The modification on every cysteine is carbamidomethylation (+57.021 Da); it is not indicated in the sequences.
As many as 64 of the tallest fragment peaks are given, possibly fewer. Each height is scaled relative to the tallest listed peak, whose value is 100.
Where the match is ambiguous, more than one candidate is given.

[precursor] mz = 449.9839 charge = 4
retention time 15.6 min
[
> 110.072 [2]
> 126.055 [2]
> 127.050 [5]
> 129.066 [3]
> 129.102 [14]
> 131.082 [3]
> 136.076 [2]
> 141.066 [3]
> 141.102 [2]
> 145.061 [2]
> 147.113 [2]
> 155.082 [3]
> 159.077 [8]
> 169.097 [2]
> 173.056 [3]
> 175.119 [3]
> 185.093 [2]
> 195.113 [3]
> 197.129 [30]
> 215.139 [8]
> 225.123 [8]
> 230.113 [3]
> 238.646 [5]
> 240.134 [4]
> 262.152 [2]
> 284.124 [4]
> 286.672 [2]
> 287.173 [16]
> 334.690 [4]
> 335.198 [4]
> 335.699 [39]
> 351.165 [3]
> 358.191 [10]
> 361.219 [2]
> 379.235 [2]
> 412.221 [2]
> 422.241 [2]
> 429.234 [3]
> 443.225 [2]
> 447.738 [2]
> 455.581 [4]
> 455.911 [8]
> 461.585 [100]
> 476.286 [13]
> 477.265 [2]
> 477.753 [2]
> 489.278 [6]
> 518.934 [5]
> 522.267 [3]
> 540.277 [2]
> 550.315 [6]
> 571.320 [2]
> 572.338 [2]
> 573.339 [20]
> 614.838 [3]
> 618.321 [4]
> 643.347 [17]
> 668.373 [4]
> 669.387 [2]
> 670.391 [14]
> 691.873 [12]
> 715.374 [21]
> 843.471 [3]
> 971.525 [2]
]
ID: ELGDPGEKQKPEQVSR
Assignment confidence: 99%
Mods: none; Elemental formula: C75H125N23O28; Mass error: +0.0 ppm; Order not shown by the fragments: E1-L2, G3-D4
Explained peaks: internal-GD-CO (145.061), internal-PG (155.082), internal-GD (173.056), y1 (175.119), a2 (215.139), b2-H2O (225.123), y2 (262.152), internal-PGE (284.124), y6 2+ (358.191), y3 (361.219), internal-PGEK (412.221), y7 2+ (422.241), y11 3+ (429.234), internal-GEKQ (443.225), y12 3+ (461.585), y8-H2O 2+ (477.265), y8-NH3 2+ (477.753), y4 (489.278), y14 3+ (518.934), internal-PGEKQ (540.277), y9 2+ (550.315), y10 2+ (614.838), y5 (618.321), y11 2+ (643.347), internal-PGEKQK (668.373), y12 2+ (691.873), y6 (715.374), y7 (843.471), y8 (971.525)

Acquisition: Conditions of this sample: run type: standard. Ion dissociation was performed by HCD. The peptides are synthetic standards.